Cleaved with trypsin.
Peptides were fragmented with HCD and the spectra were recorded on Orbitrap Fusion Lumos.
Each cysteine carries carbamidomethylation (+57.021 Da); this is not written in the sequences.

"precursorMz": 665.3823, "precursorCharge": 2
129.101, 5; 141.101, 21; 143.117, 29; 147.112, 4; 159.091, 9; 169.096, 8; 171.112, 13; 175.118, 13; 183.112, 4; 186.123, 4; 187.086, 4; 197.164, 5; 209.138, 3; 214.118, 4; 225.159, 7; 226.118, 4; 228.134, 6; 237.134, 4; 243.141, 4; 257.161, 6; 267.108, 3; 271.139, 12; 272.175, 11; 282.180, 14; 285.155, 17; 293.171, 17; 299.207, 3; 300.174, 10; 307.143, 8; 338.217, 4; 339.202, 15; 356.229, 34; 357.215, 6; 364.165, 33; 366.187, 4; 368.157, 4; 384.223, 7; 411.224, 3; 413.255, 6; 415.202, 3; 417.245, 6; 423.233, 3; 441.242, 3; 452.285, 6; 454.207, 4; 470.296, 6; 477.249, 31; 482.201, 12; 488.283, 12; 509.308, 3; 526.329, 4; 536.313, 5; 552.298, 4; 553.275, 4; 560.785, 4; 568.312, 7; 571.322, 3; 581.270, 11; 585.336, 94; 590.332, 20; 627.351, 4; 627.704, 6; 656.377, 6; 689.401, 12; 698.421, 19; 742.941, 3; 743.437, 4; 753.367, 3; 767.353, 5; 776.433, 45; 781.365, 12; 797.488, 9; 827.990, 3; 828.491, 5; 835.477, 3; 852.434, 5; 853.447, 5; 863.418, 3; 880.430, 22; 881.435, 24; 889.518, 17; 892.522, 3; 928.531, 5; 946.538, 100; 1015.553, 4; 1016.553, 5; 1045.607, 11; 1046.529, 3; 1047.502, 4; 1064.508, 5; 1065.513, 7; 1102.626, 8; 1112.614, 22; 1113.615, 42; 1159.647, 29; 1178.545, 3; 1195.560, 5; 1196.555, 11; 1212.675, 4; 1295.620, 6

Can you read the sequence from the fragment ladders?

Precursor m/z 665.3823 at 2+ works out to 1328.750 Da neutral mass.

y ladder as read from the C-terminus, with water plus a proton (19.018) as the base:
y1 147.112: +128.094 = K
y2 307.143: +160.031 = C(+57.02)
y3 364.165: +57.022 = G
y4 477.249: +113.084 = L/I
y5 590.332: +113.083 = L/I
y6 689.401: +99.069 = V
y7 776.433: +87.032 = S
y8 889.518: +113.085 = L/I
y9 946.538: +57.020 = G
y10 1045.607: +99.069 = V
y11 1102.626: +57.019 = G
y12 1159.647: +57.021 = G
Interval from the last y ion to the full peptide (MH+): 170.11 = possibly A + V, or G + L/I (order not shown)

b series, read from the N-terminus, starting from a proton (1.007):
b2 171.112: +170.105 = possibly A + V, or G + L/I (order not shown)
b3 228.134: +57.022 = G
b4 285.155: +57.021 = G
b5 384.223: +99.068 = V
b6 441.242: +57.019 = G

The steps fix <gap 170.105>GGVGLSVLLGCK, where a mass stands for residues that they leave open. L stands for leucine or isoleucine, which have the same mass.

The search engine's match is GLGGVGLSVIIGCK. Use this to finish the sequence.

170.105: GL, 170.106 by calculation
Peptide mass: 1328.749 Da (calculated).

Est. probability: 99%
Identified fragments: 129.101 = y1-H2O, 143.117 = a2, 147.112 = y1, 171.112 = b2, 214.118 = int GGV, 228.134 = b3, 257.161 = a4, 271.139 = int GGVG, 285.155 = b4, 307.143 = y2, 356.229 = a5, 357.215 = int VGLS, 364.165 = y3, 384.223 = b5, 423.233 = b6-H2O, 441.242 = b6, 477.249 = y4, 536.313 = b7-H2O, 571.322 = y12-H2O 2+, 590.332 = y5, 656.377 = p-H2O 2+, 689.401 = y6, 776.433 = y7, 889.518 = y8, 928.531 = y9-H2O, 946.538 = y9, 1045.607 = y10, 1102.626 = y11, 1159.647 = y12